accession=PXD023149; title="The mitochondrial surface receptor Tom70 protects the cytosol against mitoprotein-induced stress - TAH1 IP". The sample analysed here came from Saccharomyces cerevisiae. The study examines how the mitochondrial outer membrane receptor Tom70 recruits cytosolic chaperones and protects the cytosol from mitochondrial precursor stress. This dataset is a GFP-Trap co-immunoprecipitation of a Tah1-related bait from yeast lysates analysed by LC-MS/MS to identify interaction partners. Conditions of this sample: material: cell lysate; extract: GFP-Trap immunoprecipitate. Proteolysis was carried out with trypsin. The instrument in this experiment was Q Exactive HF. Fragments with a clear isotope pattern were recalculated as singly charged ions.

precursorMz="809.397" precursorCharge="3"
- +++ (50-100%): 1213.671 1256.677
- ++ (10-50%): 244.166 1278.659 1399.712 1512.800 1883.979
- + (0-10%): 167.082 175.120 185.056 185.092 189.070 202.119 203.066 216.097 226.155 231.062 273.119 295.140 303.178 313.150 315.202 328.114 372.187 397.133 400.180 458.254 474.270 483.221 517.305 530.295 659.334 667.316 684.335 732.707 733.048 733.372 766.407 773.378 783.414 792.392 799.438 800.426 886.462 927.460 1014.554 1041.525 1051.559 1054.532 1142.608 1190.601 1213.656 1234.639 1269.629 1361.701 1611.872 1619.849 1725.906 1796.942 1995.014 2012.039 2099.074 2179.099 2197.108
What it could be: no confident match
Neutral mass: 2425.169 Da